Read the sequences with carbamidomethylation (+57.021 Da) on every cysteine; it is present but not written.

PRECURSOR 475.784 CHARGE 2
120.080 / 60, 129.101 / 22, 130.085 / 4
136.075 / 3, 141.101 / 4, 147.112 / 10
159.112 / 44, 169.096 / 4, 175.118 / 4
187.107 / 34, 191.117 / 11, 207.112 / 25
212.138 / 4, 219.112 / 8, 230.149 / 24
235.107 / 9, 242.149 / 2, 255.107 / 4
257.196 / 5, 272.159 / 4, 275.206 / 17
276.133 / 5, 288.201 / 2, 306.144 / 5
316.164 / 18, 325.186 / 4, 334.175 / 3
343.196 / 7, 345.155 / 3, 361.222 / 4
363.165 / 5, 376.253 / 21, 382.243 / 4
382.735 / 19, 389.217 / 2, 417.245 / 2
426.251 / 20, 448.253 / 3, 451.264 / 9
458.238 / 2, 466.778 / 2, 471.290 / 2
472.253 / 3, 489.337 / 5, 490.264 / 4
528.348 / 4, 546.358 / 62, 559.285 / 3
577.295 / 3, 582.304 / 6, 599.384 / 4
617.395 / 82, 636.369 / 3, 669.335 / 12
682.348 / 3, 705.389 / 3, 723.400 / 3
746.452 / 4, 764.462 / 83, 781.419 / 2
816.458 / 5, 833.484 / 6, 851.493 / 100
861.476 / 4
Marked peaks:
120.080	imm F
129.101	y1-H2O
130.085	y1-NH3
147.112	y1
159.112	a2
169.096	b2-H2O
187.107	b2
191.117	internal FA-CO
207.112	internal SF-CO
212.138	internal TK-H2O
219.112	internal FA
230.149	internal TK
235.107	internal SF
242.149	internal AGL
257.196	y2-H2O
272.159	internal GLT
275.206	y2
276.133	internal FAG
306.144	internal SFA
316.164	b3-H2O
334.175	b3
343.196	internal AGLT
363.165	internal SFAG
376.253	y3
382.735	y7²⁺
389.217	internal FAGL
417.245	y8-H2O²⁺
426.251	y8²⁺
466.778	prec-H2O²⁺
489.337	y4
528.348	y5-H2O
546.358	y5
599.384	y6-H2O
617.395	y6
746.452	y7-H2O
764.462	y7
833.484	y8-H2O
851.493	y8
Call: VSFAGLTKK
Match probability: 99%
Next best: nothing close
PTMs: none
Elemental formula: C44H75N11O12
Calculated monoisotopic mass: 949.5597 Da
Share of listed intensity explained: 88%

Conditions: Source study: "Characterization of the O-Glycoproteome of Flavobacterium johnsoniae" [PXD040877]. Sample organism: Flavobacterium johnsoniae UW101. Sample details: strain: UW101; material: soluble fraction; extract: SDS-PAGE gel bands, trypsin digest. The protease used was trypsin. Spectra were acquired on Orbitrap Fusion Lumos.